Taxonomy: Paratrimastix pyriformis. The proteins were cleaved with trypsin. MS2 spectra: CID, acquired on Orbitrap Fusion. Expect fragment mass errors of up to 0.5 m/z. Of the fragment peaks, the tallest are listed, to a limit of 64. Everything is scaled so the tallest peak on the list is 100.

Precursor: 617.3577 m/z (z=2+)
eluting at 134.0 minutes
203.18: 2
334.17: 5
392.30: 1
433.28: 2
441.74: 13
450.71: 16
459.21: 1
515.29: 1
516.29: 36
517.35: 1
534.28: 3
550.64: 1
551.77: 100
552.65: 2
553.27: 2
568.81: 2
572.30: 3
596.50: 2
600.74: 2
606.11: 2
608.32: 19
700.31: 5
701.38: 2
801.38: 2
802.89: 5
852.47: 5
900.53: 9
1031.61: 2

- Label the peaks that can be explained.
  - y2, 203.18
- y3, 334.17
- y4, 433.28
- y5, 534.28
- b4, 572.30
- b6, 700.31
- b7, 801.38
- b8, 900.53
- b9, 1031.61
- y5-H2O, 516.29
- precursor-H2O(2+), 608.32
- y5-H2O isotope, 517.35
- b6 isotope, 701.38

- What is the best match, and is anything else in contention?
  [+229.1629]-SAALGATVMAL - 0.99

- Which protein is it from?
  Membrane carrier 4 (PAPYR_9238, M4QWA2), residues 225 to 235.

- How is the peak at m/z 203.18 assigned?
  The ion y2 gives the peak at m/z 203.18; it corresponds to the last 2 residues (AL), charge 1+.